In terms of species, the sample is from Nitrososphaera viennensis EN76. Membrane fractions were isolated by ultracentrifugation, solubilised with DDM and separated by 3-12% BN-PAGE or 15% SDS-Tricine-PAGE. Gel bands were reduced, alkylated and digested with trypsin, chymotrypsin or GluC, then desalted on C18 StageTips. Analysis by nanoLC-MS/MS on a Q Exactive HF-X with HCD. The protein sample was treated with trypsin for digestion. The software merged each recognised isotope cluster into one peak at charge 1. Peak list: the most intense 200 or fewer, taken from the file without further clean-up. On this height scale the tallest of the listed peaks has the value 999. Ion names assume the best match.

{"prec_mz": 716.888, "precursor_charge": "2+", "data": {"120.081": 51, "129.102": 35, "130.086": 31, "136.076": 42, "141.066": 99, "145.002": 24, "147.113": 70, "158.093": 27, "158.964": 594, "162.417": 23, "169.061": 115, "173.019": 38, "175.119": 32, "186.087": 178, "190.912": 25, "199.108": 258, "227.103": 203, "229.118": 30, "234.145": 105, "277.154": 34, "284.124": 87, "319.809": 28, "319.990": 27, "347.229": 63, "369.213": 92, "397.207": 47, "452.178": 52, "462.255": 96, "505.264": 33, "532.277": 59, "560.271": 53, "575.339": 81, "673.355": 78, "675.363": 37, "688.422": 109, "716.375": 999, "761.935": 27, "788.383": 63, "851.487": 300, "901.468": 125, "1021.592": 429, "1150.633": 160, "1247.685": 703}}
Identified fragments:
147.113,y1 +K
234.145,y2 +S
347.229,y3 +I
462.255,y4 +D
575.339,y5 +L
688.422,y6 +I
851.487,y7 +Y
1021.592,y9 +GL
1150.633,y10 +E
1247.685,y11 +P
186.087,b2 +AN
129.102,y1-H2O
130.086,y1-NH3
169.061,b2-NH3
452.178,b5-NH3
158.093,a2
199.108,internal PE-CO
227.103,internal PE
229.118,internal LD
277.154,internal LY
284.124,internal PEG
397.207,internal PEGL
505.264,internal YILD
560.271,internal PEGLY
673.355,internal PEGLYI
136.076,imm(Y)
Proposed peptides:
1. ANPEGLYILDISK, 99%
Molecular formula: C65H105N15O21 | Explained intensity: 59% | Bonds covered: 10 of 12 | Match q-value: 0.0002 | Organism: Nitrososphaera viennensis | Observed mass: 1431.761 Da | Order not fixed by the main ion series: A1-N2, G5-L6